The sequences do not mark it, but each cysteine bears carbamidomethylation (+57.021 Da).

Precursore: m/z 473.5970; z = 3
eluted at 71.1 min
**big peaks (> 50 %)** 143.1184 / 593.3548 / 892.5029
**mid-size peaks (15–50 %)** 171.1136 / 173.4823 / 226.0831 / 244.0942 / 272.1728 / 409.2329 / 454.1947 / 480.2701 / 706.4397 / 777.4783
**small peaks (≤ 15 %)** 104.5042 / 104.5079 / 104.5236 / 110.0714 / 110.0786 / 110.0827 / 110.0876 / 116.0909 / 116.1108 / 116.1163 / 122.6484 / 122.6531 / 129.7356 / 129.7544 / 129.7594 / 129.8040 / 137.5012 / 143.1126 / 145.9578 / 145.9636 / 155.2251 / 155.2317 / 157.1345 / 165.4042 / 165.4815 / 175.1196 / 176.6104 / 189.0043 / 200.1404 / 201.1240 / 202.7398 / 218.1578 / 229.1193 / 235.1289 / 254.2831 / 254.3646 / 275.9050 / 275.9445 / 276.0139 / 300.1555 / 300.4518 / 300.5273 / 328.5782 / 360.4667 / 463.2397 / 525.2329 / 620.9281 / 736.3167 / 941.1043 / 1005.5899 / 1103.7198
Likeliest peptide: AVENLDAILAHPR, 0.99
Mods: none | Elemental formula: C62H103N19O19 | Matched intensity: 66% | Bond coverage: 11 of 12 | Source protein: HPCH/HPAI aldolase family protein (DVU_0343, Q72F71) | Organism: Nitratidesulfovibrio vulgaris | Measured neutral mass: 1417.769 Da
Ion assignments: {"imm(H)": 110.07, "a2": 143.12, "b2": 171.11, "y1": 175.12, "internal VE-CO": 201.12, "internal EN-H2O": 226.08, "internal VE": 229.12, "internal EN": 244.09, "y2": 272.17, "b3": 300.16, "y3": 409.23, "y4-NH3": 463.24, "y4": 480.27, "y5": 593.35, "y6": 706.44, "y7": 777.48, "y8": 892.50, "y9": 1005.59}

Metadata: Source organism: Nitratidesulfovibrio vulgaris str. Hildenborough. Conditions of this sample: strain: Hildenborough DSM 644; material: whole cell pellet; treatment: no sulfamethoxazole; dose: 0 µM; medium: hydrogen, acetate, sulfate; time: day 31, late stationary phase; extract: tryptic digest of crude extract. The digest was prepared with trypsin. Fragmentation by HCD; spectra measured on Orbitrap Fusion.